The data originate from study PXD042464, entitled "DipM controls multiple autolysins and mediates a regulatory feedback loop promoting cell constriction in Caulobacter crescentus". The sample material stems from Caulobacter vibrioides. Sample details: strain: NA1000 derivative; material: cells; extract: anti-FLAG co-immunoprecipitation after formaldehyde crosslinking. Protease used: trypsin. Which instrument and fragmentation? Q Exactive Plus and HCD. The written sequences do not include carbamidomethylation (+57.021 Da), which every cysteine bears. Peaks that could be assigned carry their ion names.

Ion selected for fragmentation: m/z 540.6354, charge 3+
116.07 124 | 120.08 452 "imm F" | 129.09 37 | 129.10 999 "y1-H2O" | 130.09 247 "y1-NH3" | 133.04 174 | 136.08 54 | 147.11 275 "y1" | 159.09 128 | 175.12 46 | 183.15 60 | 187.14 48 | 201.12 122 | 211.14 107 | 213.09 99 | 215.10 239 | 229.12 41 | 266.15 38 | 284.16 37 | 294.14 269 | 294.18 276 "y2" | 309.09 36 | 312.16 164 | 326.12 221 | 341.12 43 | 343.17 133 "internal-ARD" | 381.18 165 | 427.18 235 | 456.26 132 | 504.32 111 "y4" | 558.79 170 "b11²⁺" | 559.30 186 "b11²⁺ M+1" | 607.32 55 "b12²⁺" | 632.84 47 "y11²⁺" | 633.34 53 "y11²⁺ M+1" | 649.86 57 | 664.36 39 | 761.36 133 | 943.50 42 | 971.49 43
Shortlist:
  GGLKFDGVARDPIFK	0.90
Mods: none
Elemental formula: C75H118N20O20
Calculated monoisotopic mass: 1618.8831 Da
Matched intensity: 51%
Bond coverage: 5 of 14
Source protein: Type I protein secretion ATP-binding protein RsaD (rsaD, A0A0H3C5F7)
Protein's organism: Caulobacter vibrioides
Stretches of unproven order: G1-K4, F5-D11